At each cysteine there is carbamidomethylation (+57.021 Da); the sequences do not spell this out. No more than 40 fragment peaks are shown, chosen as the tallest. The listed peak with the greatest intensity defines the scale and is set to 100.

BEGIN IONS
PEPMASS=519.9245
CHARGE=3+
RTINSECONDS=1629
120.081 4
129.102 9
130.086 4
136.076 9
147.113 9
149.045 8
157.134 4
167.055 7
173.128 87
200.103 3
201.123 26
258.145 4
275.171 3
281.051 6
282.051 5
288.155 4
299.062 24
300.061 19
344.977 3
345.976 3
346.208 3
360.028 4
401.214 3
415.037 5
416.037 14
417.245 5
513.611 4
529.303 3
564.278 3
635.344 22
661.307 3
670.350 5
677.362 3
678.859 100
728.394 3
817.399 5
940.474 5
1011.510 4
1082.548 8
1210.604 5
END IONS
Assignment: LAQANGWGVM[+31.9898]VSHR
Confidence: tentative, 40%
Fragment matches: 157.134 is a2+ | 661.307 is y5+ | 817.399 is y7+

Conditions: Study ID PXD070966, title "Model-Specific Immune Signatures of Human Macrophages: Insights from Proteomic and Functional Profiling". The sample was prepared from Homo sapiens. Cells lysed in RIPA buffer with protease and phosphatase inhibitors; 25 µg protein digested with the iST kit (trypsin, 2 h) on a PreON robot; label-free LC-MS/MS on an Orbitrap Exploris 480. Sample details: material: PBMC-derived macrophages; treatment: untreated; time: 48 h; medium: RPMI-1640 with 5% human serum and M-CSF. The enzyme used for digestion was trypsin. Setup: Orbitrap Exploris 480, HCD.